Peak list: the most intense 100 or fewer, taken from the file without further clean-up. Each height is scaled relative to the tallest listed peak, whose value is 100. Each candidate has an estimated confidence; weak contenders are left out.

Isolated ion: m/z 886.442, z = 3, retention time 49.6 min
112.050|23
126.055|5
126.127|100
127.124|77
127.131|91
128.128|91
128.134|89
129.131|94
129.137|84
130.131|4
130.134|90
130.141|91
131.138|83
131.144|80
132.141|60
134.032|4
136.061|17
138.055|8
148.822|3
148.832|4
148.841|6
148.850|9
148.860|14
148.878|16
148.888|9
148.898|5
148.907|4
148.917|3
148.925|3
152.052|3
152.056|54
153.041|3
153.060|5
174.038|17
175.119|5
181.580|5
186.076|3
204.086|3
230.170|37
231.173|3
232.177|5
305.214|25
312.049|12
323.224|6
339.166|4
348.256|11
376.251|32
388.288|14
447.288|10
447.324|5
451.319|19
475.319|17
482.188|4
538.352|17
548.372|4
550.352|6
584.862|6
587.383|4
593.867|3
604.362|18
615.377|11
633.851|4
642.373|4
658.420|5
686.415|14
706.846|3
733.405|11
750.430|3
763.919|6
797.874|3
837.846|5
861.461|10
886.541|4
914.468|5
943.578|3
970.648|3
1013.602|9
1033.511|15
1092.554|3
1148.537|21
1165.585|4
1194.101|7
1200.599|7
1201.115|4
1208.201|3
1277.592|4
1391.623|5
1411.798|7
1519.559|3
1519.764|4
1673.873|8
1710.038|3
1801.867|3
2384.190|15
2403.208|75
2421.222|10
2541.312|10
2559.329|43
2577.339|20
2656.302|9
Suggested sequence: (tmtpro)-AVEEQGDDQDS(ph)EK(tmtpro)SK(tmtpro), 99%
Chemical formula: C89[13C]21H181N22[15N]6O44P
Calculated monoisotopic mass: 2656.3051 Da
Intensity explained: 67%
Protein match: Heterogeneous nuclear ribonucleoprotein U-like protein 2 (Hnrnpul2, Q00PI9)
Location: 173-187
Organism: Mus musculus
Order not fixed by the main ion series: G6-D7, Q9-D10
Fragment assignments: 451.32 y1 +K(tmtpro) | 538.35 y2 +S | 970.65 y3 +K(tmtpro) | 550.35 y4 2+ +E | 633.85 y5 2+ +S(ph) | 376.25 b1 +(tmtpro)-A | 475.32 b2 +V | 604.36 b3 +E | 733.41 b4 +E | 861.46 b5 +Q | 1033.51 b7 +GD | 1148.54 b8 +D | 1391.62 b10 +QD | 584.86 y5-H3PO4 2+ | 642.37 y6-H3PO4 2+ | 1411.80 y7-H3PO4 | 763.92 y8-H3PO4 2+ | 1092.55 y14-H3PO4 2+ | 348.26 a1 | 447.32 a2 | 305.21 cleaved tag | 126.13 reporter ion | 127.12 reporter ion | 127.13 reporter ion | 128.13 reporter ion | 128.13 reporter ion | 129.13 reporter ion | 129.14 reporter ion | 130.13 reporter ion | 130.13 reporter ion | 130.14 reporter ion | 131.14 reporter ion | 131.14 reporter ion | 132.14 reporter ion

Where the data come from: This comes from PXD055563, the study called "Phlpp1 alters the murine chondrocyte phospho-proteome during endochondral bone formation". Origin (species): Mus musculus. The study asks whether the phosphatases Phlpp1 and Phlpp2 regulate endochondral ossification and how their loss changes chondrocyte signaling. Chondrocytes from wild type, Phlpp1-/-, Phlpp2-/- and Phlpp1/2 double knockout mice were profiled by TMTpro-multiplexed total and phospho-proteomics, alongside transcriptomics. The sample: material: chondrocytes; extract: phosphopeptide enriched (Fe-NTA); fraction: 02. Peptides were produced with trypsin as the protease. MS/MS acquired on Orbitrap Fusion Lumos.